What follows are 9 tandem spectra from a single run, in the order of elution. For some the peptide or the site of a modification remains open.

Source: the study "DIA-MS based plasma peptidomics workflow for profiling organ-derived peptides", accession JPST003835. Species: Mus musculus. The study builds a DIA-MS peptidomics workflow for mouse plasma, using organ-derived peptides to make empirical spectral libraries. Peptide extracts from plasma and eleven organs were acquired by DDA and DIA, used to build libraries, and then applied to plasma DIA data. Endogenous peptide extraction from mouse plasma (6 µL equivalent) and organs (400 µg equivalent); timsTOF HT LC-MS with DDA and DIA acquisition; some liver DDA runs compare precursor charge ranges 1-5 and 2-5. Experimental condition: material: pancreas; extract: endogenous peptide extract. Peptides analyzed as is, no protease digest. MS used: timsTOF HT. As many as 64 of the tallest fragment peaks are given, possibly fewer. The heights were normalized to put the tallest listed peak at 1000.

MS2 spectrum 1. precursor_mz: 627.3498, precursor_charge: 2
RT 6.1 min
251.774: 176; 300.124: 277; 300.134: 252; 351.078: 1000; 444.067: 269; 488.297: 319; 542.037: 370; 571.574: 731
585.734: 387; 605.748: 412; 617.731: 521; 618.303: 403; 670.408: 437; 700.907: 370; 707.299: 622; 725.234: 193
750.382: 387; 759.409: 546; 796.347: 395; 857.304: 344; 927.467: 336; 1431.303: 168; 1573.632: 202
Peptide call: no confident match

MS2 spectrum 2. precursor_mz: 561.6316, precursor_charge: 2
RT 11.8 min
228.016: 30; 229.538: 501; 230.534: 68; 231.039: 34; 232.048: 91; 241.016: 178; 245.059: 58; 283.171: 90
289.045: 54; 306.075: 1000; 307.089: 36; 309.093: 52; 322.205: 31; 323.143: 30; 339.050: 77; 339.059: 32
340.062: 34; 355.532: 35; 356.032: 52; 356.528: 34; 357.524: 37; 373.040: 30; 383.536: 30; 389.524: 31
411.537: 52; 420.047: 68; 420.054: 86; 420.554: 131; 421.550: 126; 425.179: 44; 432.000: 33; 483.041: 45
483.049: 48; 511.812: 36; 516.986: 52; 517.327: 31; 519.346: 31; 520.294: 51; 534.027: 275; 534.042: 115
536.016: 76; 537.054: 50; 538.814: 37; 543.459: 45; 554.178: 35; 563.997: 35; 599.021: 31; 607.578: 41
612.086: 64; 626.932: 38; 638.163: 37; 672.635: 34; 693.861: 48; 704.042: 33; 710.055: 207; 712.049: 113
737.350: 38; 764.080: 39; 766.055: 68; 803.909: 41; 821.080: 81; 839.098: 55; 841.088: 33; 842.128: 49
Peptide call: no confident match

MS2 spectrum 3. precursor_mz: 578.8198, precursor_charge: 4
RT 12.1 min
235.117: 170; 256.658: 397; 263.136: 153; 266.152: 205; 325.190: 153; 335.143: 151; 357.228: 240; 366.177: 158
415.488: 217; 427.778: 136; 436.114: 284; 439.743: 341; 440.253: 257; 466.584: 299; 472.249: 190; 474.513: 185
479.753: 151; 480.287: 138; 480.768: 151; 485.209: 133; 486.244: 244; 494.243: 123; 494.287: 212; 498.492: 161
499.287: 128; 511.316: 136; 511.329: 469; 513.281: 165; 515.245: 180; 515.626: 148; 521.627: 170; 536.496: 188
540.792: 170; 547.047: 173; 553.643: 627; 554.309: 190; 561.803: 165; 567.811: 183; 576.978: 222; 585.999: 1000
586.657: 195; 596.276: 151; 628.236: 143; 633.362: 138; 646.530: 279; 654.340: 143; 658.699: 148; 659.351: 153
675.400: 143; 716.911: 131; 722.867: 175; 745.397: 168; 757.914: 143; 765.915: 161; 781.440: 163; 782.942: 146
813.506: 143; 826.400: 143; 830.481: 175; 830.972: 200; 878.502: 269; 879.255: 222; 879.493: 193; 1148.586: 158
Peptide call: PPHPGPAKPTPRATRVHAPSQL
Posterior probability: 40%
Fragment matches:
440.253 → b_9(2+)
486.244 → b_5
553.643 → y_15(3+)
554.309 → b_16(3+)
654.340 → b_7
765.915 → y_14(2+)
781.440 → b_15(2+)
830.972 → b_16(2+)
879.493 → b_9

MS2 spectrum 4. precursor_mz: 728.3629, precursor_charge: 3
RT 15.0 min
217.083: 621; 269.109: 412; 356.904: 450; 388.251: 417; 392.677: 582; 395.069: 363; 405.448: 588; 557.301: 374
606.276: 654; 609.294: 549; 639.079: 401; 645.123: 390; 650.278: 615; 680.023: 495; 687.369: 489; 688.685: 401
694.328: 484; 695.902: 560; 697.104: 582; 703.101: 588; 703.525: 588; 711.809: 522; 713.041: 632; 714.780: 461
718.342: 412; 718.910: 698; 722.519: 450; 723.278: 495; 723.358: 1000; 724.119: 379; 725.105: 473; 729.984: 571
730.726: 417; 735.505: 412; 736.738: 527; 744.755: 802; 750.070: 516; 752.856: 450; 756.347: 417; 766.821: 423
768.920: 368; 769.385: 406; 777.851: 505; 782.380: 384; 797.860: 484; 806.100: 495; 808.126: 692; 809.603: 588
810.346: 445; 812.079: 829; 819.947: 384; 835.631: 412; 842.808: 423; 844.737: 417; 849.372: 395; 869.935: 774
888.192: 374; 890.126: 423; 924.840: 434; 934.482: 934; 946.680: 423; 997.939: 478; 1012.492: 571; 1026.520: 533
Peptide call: no peptide assigned

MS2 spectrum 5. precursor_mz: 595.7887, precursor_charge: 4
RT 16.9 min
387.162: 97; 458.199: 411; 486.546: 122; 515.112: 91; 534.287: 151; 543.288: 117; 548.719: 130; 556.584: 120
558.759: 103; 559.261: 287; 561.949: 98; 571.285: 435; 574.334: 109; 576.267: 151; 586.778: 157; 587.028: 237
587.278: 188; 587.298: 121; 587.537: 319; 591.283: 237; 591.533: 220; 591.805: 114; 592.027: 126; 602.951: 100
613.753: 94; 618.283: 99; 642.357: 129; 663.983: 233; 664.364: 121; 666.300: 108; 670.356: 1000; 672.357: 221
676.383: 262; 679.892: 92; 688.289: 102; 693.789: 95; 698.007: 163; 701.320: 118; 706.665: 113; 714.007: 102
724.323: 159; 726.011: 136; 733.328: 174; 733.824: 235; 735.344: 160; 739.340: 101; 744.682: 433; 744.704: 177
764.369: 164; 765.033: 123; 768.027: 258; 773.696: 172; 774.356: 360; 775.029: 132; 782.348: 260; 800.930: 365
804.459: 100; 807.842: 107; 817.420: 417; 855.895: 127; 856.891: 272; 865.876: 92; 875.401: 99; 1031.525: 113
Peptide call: VLDEADGLLSQGYSDFINRMH
Posterior probability: 25%
Next best: KMDVTIEPSEEPLFPADELYG (20%)
Fragment matches (first sequence):
591.283 → parent-18(4+)
591.533 → parent-17(4+)
618.283 → y_16(3+)
670.356 → y_5
817.420 → y_6

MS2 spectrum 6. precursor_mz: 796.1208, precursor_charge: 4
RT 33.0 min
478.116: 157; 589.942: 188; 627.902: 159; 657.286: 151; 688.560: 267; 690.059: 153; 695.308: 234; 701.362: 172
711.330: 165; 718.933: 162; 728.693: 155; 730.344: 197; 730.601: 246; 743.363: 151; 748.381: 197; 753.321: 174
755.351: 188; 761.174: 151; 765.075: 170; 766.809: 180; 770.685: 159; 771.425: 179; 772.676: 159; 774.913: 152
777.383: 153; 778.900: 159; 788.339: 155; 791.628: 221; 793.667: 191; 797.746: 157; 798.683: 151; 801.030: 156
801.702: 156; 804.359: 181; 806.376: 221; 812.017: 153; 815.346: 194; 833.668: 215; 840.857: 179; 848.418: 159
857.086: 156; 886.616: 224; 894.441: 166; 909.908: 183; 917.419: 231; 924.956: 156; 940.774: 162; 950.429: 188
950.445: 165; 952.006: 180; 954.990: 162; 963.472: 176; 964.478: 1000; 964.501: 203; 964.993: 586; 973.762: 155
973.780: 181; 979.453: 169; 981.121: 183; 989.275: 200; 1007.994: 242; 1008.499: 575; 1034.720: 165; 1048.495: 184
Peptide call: unknown

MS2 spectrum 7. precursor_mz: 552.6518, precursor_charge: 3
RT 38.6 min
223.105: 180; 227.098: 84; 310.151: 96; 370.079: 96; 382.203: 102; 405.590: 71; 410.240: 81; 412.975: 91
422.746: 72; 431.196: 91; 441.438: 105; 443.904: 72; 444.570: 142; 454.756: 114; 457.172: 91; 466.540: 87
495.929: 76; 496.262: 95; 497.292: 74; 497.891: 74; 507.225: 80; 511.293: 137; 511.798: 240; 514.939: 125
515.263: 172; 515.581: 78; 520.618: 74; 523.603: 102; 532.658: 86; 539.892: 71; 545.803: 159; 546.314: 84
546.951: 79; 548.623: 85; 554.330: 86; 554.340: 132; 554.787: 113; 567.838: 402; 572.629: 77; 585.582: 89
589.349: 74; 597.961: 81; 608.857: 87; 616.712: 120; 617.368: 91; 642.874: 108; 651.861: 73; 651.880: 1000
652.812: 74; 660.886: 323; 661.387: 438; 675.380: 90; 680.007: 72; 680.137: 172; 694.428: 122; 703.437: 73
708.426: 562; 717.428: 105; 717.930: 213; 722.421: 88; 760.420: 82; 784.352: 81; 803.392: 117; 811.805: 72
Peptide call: LSGQKVTGHILVSLFG
Posterior probability: 90%
Modifications: none; Bond coverage: 6 of 15; Source protein: Pancreatic triacylglycerol lipase (Pnlip, Q6P8U6); Residues the ladder does not order: L1-H9, F15-G16
Fragment matches:
223.105 → y_2
454.756 → b_9(2+)
511.293 → b_10(2+)
567.838 → b_11(2+)
608.857 → b_12-17(2+)
617.368 → b_12(2+)
651.880 → b_13-18(2+)
660.886 → b_13(2+)
661.387 → b_13(2+) isotope
708.426 → b_14-18(2+)
717.428 → b_14(2+)

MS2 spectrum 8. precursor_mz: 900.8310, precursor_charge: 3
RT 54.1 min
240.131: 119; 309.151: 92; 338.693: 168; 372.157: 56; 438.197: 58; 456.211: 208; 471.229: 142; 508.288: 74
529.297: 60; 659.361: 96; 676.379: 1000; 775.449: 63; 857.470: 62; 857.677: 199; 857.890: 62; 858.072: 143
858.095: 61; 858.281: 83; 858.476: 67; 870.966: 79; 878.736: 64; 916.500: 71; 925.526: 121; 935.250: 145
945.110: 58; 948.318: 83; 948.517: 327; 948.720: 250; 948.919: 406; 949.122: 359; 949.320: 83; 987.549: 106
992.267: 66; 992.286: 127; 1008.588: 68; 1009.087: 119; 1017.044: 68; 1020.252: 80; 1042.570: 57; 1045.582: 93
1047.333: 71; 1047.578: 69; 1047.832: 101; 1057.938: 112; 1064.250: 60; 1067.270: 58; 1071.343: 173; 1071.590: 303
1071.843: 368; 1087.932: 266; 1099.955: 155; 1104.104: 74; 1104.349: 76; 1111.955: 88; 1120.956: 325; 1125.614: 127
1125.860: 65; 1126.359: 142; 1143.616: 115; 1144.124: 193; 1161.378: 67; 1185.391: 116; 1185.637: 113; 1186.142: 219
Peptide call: not identified

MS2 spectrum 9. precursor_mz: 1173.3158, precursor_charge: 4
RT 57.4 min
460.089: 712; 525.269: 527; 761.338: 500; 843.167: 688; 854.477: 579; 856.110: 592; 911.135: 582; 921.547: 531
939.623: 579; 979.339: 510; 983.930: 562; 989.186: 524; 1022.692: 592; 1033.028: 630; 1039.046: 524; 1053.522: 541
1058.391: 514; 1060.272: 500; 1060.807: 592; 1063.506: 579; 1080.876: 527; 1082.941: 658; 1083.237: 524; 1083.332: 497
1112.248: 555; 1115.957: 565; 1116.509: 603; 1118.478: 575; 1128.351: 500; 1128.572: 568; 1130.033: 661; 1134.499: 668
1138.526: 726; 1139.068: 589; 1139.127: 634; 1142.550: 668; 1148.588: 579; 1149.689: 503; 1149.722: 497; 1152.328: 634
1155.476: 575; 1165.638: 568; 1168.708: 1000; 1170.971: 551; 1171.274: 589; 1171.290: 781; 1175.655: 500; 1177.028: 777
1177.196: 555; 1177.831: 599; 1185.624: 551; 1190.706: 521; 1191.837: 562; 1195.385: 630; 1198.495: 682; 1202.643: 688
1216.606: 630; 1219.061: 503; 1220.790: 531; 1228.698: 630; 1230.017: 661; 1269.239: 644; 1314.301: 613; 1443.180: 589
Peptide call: no confident match